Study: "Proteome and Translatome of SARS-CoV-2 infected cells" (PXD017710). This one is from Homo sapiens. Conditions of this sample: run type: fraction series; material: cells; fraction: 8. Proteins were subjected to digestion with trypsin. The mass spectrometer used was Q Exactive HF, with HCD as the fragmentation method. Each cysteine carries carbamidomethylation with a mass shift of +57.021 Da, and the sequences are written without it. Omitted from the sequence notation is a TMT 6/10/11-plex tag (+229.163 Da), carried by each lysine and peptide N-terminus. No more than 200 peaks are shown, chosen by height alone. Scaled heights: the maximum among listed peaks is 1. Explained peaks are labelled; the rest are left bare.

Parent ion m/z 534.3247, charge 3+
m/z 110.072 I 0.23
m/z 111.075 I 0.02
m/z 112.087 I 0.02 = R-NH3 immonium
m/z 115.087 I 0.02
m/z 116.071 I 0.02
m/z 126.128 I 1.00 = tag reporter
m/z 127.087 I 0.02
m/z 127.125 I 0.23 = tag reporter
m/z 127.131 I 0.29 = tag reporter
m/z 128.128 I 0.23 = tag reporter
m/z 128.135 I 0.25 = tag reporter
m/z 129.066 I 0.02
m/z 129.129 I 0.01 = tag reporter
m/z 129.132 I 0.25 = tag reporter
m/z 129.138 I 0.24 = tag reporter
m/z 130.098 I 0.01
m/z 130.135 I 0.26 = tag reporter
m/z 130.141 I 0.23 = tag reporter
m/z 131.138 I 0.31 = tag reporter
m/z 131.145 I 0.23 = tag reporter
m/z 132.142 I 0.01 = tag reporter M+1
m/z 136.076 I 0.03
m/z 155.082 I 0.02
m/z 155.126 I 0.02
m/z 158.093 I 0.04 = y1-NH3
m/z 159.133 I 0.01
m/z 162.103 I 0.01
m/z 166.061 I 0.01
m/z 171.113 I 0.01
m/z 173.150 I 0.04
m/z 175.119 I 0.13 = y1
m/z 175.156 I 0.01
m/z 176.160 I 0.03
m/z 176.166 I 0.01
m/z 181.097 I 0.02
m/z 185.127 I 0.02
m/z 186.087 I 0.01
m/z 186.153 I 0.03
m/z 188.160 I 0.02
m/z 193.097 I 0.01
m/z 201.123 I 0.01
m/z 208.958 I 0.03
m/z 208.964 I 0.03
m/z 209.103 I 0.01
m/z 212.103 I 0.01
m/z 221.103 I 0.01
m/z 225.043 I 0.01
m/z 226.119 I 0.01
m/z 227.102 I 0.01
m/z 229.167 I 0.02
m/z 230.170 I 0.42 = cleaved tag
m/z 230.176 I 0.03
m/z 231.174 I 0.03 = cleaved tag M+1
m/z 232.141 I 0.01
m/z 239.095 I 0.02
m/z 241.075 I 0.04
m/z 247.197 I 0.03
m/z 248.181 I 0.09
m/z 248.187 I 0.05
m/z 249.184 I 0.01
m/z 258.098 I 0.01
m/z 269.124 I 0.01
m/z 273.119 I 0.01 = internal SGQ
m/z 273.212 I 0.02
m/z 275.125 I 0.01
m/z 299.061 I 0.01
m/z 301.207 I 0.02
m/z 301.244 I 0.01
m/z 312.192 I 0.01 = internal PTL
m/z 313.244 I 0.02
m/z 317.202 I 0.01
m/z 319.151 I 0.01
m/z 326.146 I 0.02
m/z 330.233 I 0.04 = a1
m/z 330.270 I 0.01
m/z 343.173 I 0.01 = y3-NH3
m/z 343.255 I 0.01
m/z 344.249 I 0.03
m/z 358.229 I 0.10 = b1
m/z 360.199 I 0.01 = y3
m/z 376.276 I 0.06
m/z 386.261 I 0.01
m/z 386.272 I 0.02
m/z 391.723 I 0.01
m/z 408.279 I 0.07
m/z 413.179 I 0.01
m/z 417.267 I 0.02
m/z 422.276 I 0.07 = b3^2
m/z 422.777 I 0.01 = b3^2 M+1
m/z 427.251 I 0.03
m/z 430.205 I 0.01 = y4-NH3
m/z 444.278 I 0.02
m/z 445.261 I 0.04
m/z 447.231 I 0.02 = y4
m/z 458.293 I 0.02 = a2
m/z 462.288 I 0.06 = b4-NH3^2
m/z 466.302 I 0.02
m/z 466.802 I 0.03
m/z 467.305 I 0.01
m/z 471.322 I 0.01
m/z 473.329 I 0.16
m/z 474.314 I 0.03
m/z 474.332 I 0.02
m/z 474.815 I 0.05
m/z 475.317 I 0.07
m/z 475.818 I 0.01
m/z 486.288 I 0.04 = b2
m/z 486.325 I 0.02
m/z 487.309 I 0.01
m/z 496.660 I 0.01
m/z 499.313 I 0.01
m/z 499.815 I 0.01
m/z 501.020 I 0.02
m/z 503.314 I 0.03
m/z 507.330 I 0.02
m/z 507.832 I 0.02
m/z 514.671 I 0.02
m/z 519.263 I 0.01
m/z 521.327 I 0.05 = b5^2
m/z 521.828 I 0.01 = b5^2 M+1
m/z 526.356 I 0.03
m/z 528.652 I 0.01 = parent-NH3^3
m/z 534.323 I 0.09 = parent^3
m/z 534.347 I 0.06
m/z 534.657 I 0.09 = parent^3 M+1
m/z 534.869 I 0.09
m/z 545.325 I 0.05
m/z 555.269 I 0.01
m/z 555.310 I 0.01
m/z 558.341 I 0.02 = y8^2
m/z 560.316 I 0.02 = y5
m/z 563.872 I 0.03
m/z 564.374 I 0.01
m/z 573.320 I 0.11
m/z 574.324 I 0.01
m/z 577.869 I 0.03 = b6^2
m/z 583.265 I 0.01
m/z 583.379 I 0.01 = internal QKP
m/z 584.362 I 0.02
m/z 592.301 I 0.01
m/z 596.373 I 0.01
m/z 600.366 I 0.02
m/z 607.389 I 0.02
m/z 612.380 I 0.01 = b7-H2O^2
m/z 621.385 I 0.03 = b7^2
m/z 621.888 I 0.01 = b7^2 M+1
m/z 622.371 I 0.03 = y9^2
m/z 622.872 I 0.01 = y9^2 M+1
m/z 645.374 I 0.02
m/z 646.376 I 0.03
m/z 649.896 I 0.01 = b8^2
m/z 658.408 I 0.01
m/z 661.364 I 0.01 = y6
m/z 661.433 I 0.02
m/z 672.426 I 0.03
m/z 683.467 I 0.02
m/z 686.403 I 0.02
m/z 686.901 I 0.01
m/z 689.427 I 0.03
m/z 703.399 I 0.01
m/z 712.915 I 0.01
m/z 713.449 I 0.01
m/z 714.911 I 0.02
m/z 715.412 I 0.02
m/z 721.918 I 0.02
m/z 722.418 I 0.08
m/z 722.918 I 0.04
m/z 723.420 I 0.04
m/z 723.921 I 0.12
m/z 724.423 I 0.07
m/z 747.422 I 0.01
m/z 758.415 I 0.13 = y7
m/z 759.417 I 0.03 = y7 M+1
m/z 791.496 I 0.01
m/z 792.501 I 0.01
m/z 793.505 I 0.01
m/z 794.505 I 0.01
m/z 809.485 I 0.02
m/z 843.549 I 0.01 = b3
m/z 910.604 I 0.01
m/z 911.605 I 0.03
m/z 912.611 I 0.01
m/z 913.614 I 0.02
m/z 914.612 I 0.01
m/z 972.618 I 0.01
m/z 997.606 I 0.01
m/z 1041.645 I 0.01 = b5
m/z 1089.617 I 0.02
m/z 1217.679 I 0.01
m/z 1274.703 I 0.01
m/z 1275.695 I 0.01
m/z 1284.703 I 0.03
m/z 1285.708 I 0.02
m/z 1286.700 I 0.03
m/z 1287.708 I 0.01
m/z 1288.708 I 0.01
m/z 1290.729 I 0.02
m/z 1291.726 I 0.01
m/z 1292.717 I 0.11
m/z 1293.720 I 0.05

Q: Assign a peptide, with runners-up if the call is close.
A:
1) QQKPTLSGQR [firm, 99%]

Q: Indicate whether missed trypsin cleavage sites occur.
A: Missed cleavages: none.

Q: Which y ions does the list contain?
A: y1, y3, y4, y5, y6, y7, y8 and y9.